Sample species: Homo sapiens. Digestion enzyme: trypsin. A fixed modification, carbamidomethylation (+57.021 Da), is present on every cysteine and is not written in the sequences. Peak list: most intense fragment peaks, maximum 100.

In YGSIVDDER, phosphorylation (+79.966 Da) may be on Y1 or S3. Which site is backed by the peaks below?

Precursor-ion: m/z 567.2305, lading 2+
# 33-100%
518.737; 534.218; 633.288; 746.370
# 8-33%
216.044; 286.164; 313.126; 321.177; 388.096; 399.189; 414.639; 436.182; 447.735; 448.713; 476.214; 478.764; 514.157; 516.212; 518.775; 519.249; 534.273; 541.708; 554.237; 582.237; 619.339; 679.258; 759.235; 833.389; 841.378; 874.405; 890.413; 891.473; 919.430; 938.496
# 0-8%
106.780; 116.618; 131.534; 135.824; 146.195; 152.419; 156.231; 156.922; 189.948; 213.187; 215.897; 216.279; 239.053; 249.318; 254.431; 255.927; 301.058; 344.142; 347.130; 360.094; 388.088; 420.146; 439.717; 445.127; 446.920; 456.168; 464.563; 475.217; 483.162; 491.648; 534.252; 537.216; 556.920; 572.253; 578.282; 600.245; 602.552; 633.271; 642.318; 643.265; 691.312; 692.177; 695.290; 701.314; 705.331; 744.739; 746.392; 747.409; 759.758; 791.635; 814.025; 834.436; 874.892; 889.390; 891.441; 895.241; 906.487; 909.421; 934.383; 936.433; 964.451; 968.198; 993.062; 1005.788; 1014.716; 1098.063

The modification is located at Y1, i.e. Y(ph)GSIVDDER. It is Y1, and not S3, that fits b2 at 301.058, y7 at 833.389 and y8 at 890.413.

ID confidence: 99%
Marked peaks: 216.044 a1; 301.058 b2; 360.094 a3; 388.088 b3; 483.162 b4-18; 516.212 y4-18; 534.218 y4; 582.237 b5-18; 600.245 b5; 633.288 y5; 746.370 y6; 833.389 y7; 890.413 y8